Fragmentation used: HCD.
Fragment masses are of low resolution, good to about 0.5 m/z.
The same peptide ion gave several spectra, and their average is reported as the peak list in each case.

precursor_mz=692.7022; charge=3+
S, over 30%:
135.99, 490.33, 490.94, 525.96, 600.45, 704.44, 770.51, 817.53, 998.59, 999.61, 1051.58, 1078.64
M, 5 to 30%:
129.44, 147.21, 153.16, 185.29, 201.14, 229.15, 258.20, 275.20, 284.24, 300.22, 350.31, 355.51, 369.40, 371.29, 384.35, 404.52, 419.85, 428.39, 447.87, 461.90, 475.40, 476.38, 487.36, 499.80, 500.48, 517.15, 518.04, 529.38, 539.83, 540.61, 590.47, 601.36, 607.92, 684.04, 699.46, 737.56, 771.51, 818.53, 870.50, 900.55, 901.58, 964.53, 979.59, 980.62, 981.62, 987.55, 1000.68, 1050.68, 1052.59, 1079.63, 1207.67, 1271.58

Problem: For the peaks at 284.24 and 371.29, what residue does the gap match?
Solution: Gap: 87.05 | Match: serine (S) | Residue mass: 87.03

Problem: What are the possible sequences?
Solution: {"LVHHLHANGVPMAVATGSHK": "99%"}

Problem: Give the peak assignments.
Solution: 147.21 = y1, 185.29 = a2, 284.24 = y2, 350.31 = b3, 369.40 = b6^2, 371.29 = y3, 428.39 = y4, 461.90 = b8^2, 487.36 = b4, 490.33 = b9^2, 499.80 = y10^2, 529.38 = y5, 539.83 = b10^2, 600.45 = b5 or y6, 699.46 = y7, 737.56 = b6, 770.51 = y8, 771.51 = y8 iso1, 901.58 = y9, 979.59 = b9, 998.59 = y10, 999.61 = y10 iso1, 1078.64 = b10, 1079.63 = b10 iso1

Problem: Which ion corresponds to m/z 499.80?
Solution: m/z: 499.80 | Ion: y10^2 | Description: the last 10 residues (PMAVATGSHK), charge 2+

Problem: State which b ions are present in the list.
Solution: b3, b4, b6, b8, b9 and b10.